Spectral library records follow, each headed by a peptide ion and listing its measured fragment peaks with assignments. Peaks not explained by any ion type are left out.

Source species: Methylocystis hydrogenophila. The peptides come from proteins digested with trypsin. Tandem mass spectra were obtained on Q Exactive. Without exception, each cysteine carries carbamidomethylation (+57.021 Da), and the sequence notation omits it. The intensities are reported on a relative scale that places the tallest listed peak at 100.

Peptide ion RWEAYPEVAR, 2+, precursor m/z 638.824
{112.087, 10} <immonium R-NH3>
{136.076, 9} <immonium Y>
{157.108, 21} <y1-H2O>
{158.093, 11} <y1-NH3>
{175.119, 52} <y1>
{229.130, 12} <y2-NH3>
{345.226, 22} <y3>
{472.230, 9} <b3>
{554.289, 6} <y5-NH3>
{571.317, 9} <y5>
{630.311, 100} <p-NH3^2>
{706.330, 21} <b5>
{734.383, 6} <y6>
{805.418, 15} <y7>
{915.398, 6} <b7-NH3>
{932.423, 30} <b7>
{934.461, 10} <y8>
{1074.537, 8} <a9>
{1102.525, 16} <b9>
{1120.539, 25} <y9>
Estimated confidence: confident

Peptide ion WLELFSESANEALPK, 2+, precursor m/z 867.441
{120.081, 10} <immonium F>
{129.102, 7} <y1-H2O>
{147.113, 8} <y1>
{159.092, 34} <immonium W>
{215.139, 9} <internal-LE-CO>
{226.155, 10} <y2-H2O>
{243.134, 18} <internal-LE>
{244.166, 67} <y2>
{272.176, 100} <a2>
{300.171, 59} <b2>
{315.129, 5} <internal-ANE>
{356.219, 10} <internal-LEL>
{357.250, 14} <y3>
{390.203, 7} <internal-ELF>
{428.287, 12} <y4>
{429.213, 72} <b3>
{542.298, 13} <b4>
{671.370, 8} <y6>
{742.411, 10} <y7>
{829.441, 28} <y8>
{958.485, 21} <y9>
{1045.515, 70} <y10>
{1192.585, 66} <y11>
{1305.669, 31} <y12>
{1416.689, 5} <y13-H2O>
{1434.711, 42} <y13>
{1547.785, 7} <y14>
Estimated confidence: confident

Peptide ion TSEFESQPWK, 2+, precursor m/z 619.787
{101.071, 9} <immonium Q>
{102.055, 38} <immonium E>
{120.081, 31} <immonium F>
{129.102, 39} <y1-H2O>
{130.086, 15} <y1-NH3>
{147.113, 27} <y1>
{159.092, 6} <immonium W>
{161.092, 52} <a2>
{171.076, 41} <b2-H2O>
{189.087, 50} <b2>
{199.071, 11} <internal-SE-H2O>
{216.097, 8} <internal-SQ>
{217.082, 14} <internal-SE>
{249.123, 10} <internal-EF-CO>
{256.145, 7} <internal-PW-CO>
{259.108, 9} <internal-EF-H2O>
{277.118, 11} <internal-EF>
{284.139, 22} <internal-PW>
{300.119, 40} <b3-H2O>
{318.130, 13} <b3>
{333.192, 12} <y2>
{430.245, 100} <y3>
{541.278, 9} <y4-NH3>
{645.336, 32} <y5>
{774.378, 35} <y6>
{921.446, 64} <y7>
{1032.480, 7} <y8-H2O>
{1050.490, 36} <y8>
{1137.524, 9} <y9>
Estimated confidence: confident

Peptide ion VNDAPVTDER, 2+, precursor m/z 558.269
{141.102, 2} <internal-AP-CO>
{158.092, 1} <y1-NH3>
{169.097, 7} <internal-AP>
{169.134, 3} <internal-PV-CO>
{175.119, 11} <y1>
{186.123, 6} <a2>
{187.072, 2} <internal-DA>
{197.092, 9} <b2-NH3>
{197.129, 2} <internal-PV>
{202.083, 1} <internal-ND-CO>
{214.119, 19} <b2>
{230.077, 12} <internal-ND>
{301.114, 11} <internal-NDA>
{304.161, 25} <y2>
{311.135, 2} <b3-H2O>
{312.118, 8} <b3-NH3>
{329.145, 40} <b3>
{358.682, 11} <y6^2>
{372.188, 4} <a4>
{382.171, 1} <b4-H2O>
{383.155, 3} <b4-NH3>
{394.200, 1} <y7^2>
{400.182, 6} <b4>
{419.189, 2} <y3>
{520.237, 8} <y4>
{619.304, 6} <y5>
{698.347, 1} <y6-H2O>
{699.331, 3} <y6-NH3>
{716.356, 100} <y6>
{787.394, 21} <y7>
{885.398, 1} <y8-NH3>
{902.421, 28} <y8>
{999.430, 1} <y9-NH3>
{1016.464, 9} <y9>
Estimated confidence: confident

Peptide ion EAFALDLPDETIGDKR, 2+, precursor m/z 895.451
{173.092, 5} <a2>
{175.119, 10} <y1>
{201.087, 17} <b2>
{219.113, 8} <internal-AF>
{290.149, 5} <internal-AFA>
{300.156, 11} <internal-ALD>
{303.214, 72} <y2>
{330.145, 17} <b3-H2O>
{348.155, 24} <b3>
{401.182, 15} <b4-H2O>
{418.241, 4} <y3>
{419.192, 21} <b4>
{447.224, 13} <internal-FALD>
{475.262, 7} <y4>
{504.282, 4} <a5>
{514.265, 6} <b5-H2O>
{515.762, 7} <y9^2>
{532.272, 6} <b5>
{572.303, 5} <y10^2>
{629.292, 8} <b6-H2O>
{647.303, 20} <b6>
{686.360, 4} <y12^2>
{689.393, 12} <y6>
{760.389, 5} <b7>
{795.412, 4} <y14^2>
{818.437, 11} <y7>
{886.452, 4} <p-H2O^2>
{933.469, 4} <y8>
{1012.509, 4} <y9-H2O>
{1030.516, 100} <y9>
{1143.599, 25} <y10>
{1258.628, 40} <y11>
{1371.714, 19} <y12>
{1442.747, 10} <y13>
Estimated confidence: confident

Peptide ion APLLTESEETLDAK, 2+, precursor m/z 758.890
{129.102, 11} <y1-H2O>
{130.086, 6} <y1-NH3>
{141.102, 36} <a2>
{147.113, 12} <y1>
{169.097, 68} <b2>
{183.149, 24} <internal-PL-CO>
{199.180, 7} <internal-LL-CO>
{200.140, 3} <y2-H2O>
{201.124, 2} <y2-NH3>
{211.144, 32} <internal-PL>
{215.140, 4} <internal-LT>
{218.150, 31} <y2>
{227.176, 4} <internal-LL>
{254.187, 5} <a3>
{264.171, 7} <b3-H2O>
{282.181, 72} <b3>
{324.228, 22} <internal-PLL>
{330.166, 2} <internal-TLD>
{333.177, 15} <y3>
{367.271, 23} <a4>
{395.265, 23} <b4>
{425.276, 4} <internal-PLLT>
{446.261, 8} <y4>
{468.318, 4} <a5>
{478.302, 6} <b5-H2O>
{496.312, 6} <b5>
{547.309, 14} <y5>
{554.323, 4} <internal-PLLTE>
{607.344, 4} <b6-H2O>
{665.843, 2} <y12-H2O^2>
{676.353, 8} <y6>
{714.366, 8} <y13-H2O^2>
{723.372, 21} <y13^2>
{749.885, 9} <p-H2O^2>
{805.395, 8} <y7>
{874.419, 2} <y8-H2O>
{892.426, 37} <y8>
{970.473, 4} <b9>
{1003.460, 6} <y9-H2O>
{1021.467, 35} <y9>
{1053.517, 3} <b10-H2O>
{1104.503, 7} <y10-H2O>
{1122.516, 100} <y10>
{1217.591, 6} <y11-H2O>
{1235.601, 53} <y11>
{1299.634, 3} <b12>
{1330.665, 3} <y12-H2O>
{1348.685, 29} <y12>
Estimated confidence: confident